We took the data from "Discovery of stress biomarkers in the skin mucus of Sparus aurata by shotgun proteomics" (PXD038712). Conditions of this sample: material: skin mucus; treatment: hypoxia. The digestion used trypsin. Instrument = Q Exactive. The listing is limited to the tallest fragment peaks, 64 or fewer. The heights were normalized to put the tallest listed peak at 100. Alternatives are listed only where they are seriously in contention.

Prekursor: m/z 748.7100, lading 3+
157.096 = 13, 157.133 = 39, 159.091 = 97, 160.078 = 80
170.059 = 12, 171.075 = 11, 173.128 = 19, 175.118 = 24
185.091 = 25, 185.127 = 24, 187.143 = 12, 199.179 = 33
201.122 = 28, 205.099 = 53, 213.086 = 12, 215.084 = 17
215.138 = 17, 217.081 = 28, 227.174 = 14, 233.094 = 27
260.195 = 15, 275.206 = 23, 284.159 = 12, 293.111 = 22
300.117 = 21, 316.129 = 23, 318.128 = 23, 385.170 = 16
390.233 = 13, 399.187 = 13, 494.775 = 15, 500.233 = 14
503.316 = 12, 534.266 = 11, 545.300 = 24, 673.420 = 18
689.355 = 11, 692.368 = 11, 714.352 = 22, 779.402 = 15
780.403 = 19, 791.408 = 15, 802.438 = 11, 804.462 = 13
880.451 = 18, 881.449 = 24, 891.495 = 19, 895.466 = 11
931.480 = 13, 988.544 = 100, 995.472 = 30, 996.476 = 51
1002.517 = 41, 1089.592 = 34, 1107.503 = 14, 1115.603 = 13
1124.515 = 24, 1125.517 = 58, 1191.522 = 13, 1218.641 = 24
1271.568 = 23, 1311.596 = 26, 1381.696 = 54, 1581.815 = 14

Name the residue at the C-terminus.
Lysine, written K.

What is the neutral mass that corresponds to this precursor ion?
That works out to 2243.108 Da: (m/z − 1.00728) × 3.

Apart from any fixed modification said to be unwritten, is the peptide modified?
None to report.

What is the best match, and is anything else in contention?
MTTDTLSIYETPSMGLLDKK (prob. 99%)

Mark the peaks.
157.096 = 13 unknown, 157.133 = 39 unknown, 159.091 = 97 unknown, 160.078 = 80 unknown
170.059 = 12 unknown, 171.075 = 11 unknown, 173.128 = 19 unknown, 175.118 = 24 unknown
185.091 = 25 unknown, 185.127 = 24 unknown, 187.143 = 12 unknown, 199.179 = 33 unknown
201.122 = 28 unknown, 205.099 = 53 a2, 213.086 = 12 unknown, 215.084 = 17 b2-H2O
215.138 = 17 unknown, 217.081 = 28 unknown, 227.174 = 14 unknown, 233.094 = 27 b2
260.195 = 15 unknown, 275.206 = 23 y2, 284.159 = 12 unknown, 293.111 = 22 unknown
300.117 = 21 int(TTD-H2O), 316.129 = 23 b3-H2O, 318.128 = 23 int(TTD), 385.170 = 16 unknown
390.233 = 13 y3, 399.187 = 13 unknown, 494.775 = 15 y9^2, 500.233 = 14 unknown
503.316 = 12 y4, 534.266 = 11 unknown, 545.300 = 24 y10^2, 673.420 = 18 y6
689.355 = 11 unknown, 692.368 = 11 unknown, 714.352 = 22 unknown, 779.402 = 15 unknown
780.403 = 19 unknown, 791.408 = 15 y14^2, 802.438 = 11 unknown, 804.462 = 13 y7
880.451 = 18 unknown, 881.449 = 24 unknown, 891.495 = 19 y8, 895.466 = 11 unknown
931.480 = 13 unknown, 988.544 = 100 y9, 995.472 = 30 unknown, 996.476 = 51 unknown
1002.517 = 41 unknown, 1089.592 = 34 y10, 1107.503 = 14 unknown, 1115.603 = 13 unknown
1124.515 = 24 unknown, 1125.517 = 58 unknown, 1191.522 = 13 unknown, 1218.641 = 24 y11
1271.568 = 23 unknown, 1311.596 = 26 unknown, 1381.696 = 54 y12, 1581.815 = 14 y14

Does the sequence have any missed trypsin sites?
1, located after K19.

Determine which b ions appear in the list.
b2.

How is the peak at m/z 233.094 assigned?
The m/z 233.094 peak is b2, meaning the first 2 residues (MT), charge 1+.

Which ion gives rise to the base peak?
m/z 988.544 is due to y9, that is, the last 9 residues (PSMGLLDKK), charge 1+.